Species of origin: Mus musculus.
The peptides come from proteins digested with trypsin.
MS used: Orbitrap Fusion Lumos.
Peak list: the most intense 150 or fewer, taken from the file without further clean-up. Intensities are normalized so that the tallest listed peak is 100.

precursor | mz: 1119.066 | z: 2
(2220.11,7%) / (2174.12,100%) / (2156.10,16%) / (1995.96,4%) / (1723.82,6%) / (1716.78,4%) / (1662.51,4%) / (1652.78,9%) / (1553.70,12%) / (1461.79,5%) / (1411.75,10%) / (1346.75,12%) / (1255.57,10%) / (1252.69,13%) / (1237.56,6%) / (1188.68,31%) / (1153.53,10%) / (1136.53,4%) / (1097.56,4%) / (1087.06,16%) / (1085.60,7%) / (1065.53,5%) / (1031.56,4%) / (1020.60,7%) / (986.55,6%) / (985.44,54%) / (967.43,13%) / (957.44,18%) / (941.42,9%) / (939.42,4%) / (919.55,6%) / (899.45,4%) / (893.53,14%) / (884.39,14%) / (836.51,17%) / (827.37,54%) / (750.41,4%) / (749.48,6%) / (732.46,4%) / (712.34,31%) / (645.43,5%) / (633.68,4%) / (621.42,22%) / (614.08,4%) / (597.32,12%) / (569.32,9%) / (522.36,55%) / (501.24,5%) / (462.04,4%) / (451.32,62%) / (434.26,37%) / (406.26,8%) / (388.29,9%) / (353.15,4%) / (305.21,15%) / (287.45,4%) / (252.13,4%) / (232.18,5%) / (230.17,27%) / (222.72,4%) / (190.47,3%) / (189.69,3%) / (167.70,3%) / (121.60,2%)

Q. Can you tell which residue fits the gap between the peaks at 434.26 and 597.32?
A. The two peaks differ by 163.06; this matches tyrosine (Y), residue mass 163.06.

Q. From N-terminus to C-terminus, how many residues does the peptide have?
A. 15 amino acid residues.

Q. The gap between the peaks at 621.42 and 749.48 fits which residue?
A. The gap amounts to 128.06; the matching residue is glutamine (Q) at residue mass 128.06.

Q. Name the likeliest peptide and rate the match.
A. [+304.2071]-EYDDGTPATM[+15.9949]SQVAK[+304.2071]
Estimated confidence: confident

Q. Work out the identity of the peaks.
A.
305.21,tag ion
406.26,a1
434.26,b1
451.32,y1
522.36,y2
569.32,a2
597.32,b2
621.42,y3
712.34,b3
732.46,y4-NH3
749.48,y4
827.37,b4
836.51,y5
884.39,b5
919.55,y6-CH4SO
957.44,a6
967.43,b6-H2O
985.44,b6
1020.60,y7-CH4SO
1087.06,p-CH4SO++
1153.53,b8
1188.68,y9-CH4SO
1252.69,y9
1346.75,y11-CH4SO

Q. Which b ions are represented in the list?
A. b1, b2, b3, b4, b5, b6 and b8.

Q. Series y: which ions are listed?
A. y1, y2, y3, y4, y5 and y9.

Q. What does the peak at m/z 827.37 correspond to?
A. What appears at m/z 827.37 is b4, namely the first 4 residues (EYDD), charge 1+.